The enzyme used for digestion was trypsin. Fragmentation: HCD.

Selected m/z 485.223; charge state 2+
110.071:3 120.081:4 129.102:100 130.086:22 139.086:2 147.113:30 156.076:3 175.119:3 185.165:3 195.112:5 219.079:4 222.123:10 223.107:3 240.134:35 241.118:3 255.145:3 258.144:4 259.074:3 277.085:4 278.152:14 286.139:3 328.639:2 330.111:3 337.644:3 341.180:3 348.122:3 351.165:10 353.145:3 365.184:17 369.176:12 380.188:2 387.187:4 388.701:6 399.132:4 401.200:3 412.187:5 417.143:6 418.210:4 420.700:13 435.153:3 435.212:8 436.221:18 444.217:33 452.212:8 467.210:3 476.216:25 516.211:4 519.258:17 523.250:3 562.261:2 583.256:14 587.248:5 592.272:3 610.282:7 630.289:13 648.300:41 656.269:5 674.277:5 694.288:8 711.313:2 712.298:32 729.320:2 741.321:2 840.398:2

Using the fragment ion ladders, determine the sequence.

The precursor ion (m/z 485.223, charge 2+) has a neutral mass of 968.431 Da.

Reading from the C-terminal end, the y series starts at water plus a proton (19.018):
y1 147.113: +128.095 = K
y2 278.152: +131.039 = M
y3 365.184: +87.032 = S
y4 436.221: +71.037 = A
y5 583.256: +147.035 = M(+15.99)
y6 712.298: +129.042 = E
y7 840.398: +128.100 = K
Delta (MH+ - last y): 129.04 = E

b ladder from the N-terminus, baseline proton = 1.007:
b2 258.144: +257.137 = a gap, perhaps E + K, or R + T
b3 387.187: +129.043 = E

The matched peptide reads EKEM[Oxidation]ASMK and has a calculated mass of 968.431 Da.

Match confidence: 0.99
Fragment annotation: 129.102 (y1-H2O) | 648.300 (y6-CH4SO) | 240.134 (b2-H2O) | 712.298 (y6) | 147.113 (y1) | 476.216 (precursor-H2O++) | 130.086 (y1-NH3) | 436.221 (y4) | 519.258 (y5-CH4SO) | 365.184 (y3) | 583.256 (y5) | 278.152 (y2) | 420.700 (y7++) | 369.176 (b3-H2O) | 694.288 (y6-H2O) | 388.701 (y7-CH4SO++) | 674.277 (b6-H2O) | 412.187 (y7-NH3++) | 587.248 (b5-H2O) | 387.187 (b3) | 258.144 (b2) | 418.210 (y4-H2O) | 277.085 (internal EM[Oxidation]) | 219.079 (internal M[Oxidation]A) | 516.211 (b4-H2O) | 330.111 (internal EM[Oxidation]A-H2O) | 337.644 (b6-H2O++) | 435.153 (internal EM[Oxidation]AS) | 348.122 (internal EM[Oxidation]A) | 259.074 (internal EM[Oxidation]-H2O) | 241.118 (b2-NH3) | 840.398 (y7)